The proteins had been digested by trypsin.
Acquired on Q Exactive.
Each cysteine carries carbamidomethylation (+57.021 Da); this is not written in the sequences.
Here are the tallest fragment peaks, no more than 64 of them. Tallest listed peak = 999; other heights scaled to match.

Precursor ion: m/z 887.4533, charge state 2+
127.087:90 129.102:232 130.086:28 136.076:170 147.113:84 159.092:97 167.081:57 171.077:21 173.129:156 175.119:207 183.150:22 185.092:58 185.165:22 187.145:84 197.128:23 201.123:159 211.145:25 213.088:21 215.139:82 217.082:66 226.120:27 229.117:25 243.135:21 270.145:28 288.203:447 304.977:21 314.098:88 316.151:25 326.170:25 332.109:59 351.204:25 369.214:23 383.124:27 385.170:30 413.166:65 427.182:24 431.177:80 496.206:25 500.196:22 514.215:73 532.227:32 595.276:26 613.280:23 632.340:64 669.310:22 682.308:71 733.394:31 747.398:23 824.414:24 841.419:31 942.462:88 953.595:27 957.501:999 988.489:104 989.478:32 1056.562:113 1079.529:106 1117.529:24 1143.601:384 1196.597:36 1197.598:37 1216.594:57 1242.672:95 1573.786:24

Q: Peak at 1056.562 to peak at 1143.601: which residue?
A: A gap of 87.039 fits serine (S), residue mass 87.032.

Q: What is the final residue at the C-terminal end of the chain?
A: That is arginine (R).

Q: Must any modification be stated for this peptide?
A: No, there is none to report.

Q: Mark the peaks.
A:
175.12 y1 +R
288.20 y2 +L
632.34 y6
957.50 y9 +PVE
1056.56 y10 +V
1143.60 y11 +S
1242.67 y12 +V
1573.79 y15 +DDT
201.12 b2 +SI
316.15 b3 +D
431.18 b4 +D
532.23 b5 +T
413.17 b4-H2O
514.22 b5-H2O
613.28 b6-H2O
173.13 a2
197.13 internal VP
217.08 internal DT
229.12 internal ID
314.10 internal DDT-H2O
326.17 internal PVE
332.11 internal DDT

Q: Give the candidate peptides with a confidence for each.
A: SIDDTVSVPVETAGDLR
Conf.: 90%
Alternative assignments: none in contention

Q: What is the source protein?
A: Manganese-transporting ATPase 13A1 (DPMN_147675, A0A9D4FAB4), residues 737 to 753.